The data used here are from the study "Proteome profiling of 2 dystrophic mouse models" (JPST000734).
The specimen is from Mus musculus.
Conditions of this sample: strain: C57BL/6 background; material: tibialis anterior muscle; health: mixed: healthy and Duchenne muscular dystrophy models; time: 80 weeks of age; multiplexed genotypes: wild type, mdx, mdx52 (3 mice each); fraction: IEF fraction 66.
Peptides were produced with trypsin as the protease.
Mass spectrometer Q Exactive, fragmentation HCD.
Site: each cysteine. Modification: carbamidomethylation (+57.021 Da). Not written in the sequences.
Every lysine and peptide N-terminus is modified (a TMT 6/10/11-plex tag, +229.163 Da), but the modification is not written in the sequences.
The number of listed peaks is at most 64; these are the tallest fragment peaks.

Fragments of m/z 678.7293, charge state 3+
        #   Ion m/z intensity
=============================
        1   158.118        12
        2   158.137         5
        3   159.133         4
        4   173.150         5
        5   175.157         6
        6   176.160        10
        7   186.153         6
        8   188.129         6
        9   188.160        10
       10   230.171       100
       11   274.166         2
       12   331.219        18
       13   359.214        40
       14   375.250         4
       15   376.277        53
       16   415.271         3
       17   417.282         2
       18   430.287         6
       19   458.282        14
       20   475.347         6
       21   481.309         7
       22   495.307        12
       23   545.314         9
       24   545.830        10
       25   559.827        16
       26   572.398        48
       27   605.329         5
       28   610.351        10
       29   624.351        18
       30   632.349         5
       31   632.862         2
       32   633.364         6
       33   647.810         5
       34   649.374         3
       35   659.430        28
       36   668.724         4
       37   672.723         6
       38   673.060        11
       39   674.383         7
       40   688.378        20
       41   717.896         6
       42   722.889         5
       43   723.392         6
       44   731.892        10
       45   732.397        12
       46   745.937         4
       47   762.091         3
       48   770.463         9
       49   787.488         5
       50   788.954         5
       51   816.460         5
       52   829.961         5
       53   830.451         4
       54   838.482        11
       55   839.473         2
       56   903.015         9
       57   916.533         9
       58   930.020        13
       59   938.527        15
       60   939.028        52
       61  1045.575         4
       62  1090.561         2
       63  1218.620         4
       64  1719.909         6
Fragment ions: y1 (376.277) | y2 (475.347) | y3 (572.398) | y4 (659.430) | y5 (787.488) | y6 (916.533) | y7 (1045.575) | y10^2 (788.954) | y11^2 (838.482) | b1 (359.214) | b2 (458.282) | b3 (545.314) | b4 (632.349) | b5^2 (495.307) | b6^2 (559.827) | b7^2 (624.351) | b8^2 (688.378) | b9^2 (731.892) | b11^2 (829.961) | y5-17 (770.463) | b9-18^2 (722.889) | a1 (331.219) | a2 (430.287) | p-18^3 (672.723) | p-17^3 (673.060) | tag ion (230.171) | b9-18^2 iso1 (723.392) | b9^2 iso1 (732.397)
Candidate peptides:
1. EVSSKEEQSPVK [very strong, 99%]
PTMs: only the fixed ones
Chemical formula: C80[13C]12H155N18[15N]3O29
Precursor error: +2.3 ppm
Matched intensity: 65%
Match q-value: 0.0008
Species: Mus musculus
Precursor neutral mass: 2033.166 Da